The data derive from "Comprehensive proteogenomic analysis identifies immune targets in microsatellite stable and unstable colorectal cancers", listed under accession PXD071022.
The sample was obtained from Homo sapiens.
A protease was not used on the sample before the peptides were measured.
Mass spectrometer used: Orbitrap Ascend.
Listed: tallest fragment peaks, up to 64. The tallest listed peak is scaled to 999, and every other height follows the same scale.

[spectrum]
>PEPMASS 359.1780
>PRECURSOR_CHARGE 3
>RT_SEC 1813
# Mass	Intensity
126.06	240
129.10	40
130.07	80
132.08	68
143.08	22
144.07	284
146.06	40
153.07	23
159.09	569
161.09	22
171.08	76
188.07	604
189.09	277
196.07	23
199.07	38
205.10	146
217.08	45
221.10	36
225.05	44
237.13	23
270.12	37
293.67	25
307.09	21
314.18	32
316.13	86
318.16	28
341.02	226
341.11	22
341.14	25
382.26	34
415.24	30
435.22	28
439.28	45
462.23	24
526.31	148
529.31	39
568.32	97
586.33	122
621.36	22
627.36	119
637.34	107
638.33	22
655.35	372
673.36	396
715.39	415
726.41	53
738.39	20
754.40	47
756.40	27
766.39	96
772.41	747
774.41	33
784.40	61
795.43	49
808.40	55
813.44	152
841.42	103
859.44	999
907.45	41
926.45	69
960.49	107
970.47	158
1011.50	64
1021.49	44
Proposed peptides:
  DTSGPRKEW (prob. 99%)
PTMs: none; Chemical formula: C46H70N14O16; Theoretical neutral mass: 1074.5094 Da; Share of listed intensity explained: 44%; Cleavages seen: 6 of 8; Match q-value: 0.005; Taxon: Homo sapiens; Measured neutral mass: 1074.512 Da
Ions assigned: {"y_7": 859.44, "y_6": 772.41, "imm(W)": 159.09, "y_5": 715.39, "a_2": 189.09, "y_1": 205.10, "y_8": 960.49, "y_2-H2O": 316.13, "y_6-H2O": 754.40, "b_2": 217.08, "int. GPRK": 439.28, "b_2-H2O": 199.07, "int. PRK": 382.26, "y_3": 462.23}